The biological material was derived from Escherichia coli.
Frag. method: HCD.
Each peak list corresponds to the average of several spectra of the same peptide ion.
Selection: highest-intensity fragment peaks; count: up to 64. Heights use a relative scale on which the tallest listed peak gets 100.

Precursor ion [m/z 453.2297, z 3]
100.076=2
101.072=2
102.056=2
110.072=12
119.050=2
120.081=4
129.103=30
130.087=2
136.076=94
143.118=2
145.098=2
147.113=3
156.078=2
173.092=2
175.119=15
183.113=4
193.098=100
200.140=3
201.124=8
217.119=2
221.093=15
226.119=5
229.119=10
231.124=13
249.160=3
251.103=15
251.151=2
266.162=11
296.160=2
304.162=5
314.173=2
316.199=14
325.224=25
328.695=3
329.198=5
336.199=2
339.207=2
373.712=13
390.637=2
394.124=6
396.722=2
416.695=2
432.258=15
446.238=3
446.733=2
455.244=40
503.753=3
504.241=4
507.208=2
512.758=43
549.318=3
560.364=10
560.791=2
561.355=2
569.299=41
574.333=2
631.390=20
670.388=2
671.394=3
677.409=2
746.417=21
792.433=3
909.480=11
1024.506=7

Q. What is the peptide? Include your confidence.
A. {"GYLDYDAKKER": 0.99}

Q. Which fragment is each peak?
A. immonium E at 102.056, immonium Y at 136.076, y1 at 175.119, a2 at 193.098, int(AK) at 200.140, int(LD-CO) at 201.124, b2 at 221.093, int(LD) at 229.119, y2 at 304.162, y5^2 at 316.199, y6^2 at 373.712, int(DYD) at 394.124, y3 at 432.258, y7-H2O^2 at 446.238, y7-NH3^2 at 446.733, y7^2 at 455.244, y8-H2O^2 at 503.753, y8-NH3^2 at 504.241, int(LDYD) at 507.208, y8^2 at 512.758, y9-NH3^2 at 560.791, y9^2 at 569.299, y5 at 631.390, y6 at 746.417, y7 at 909.480, y8 at 1024.506

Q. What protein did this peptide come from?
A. Peptide chain release factor RF2 (prfB, P07012), residues 23 to 33.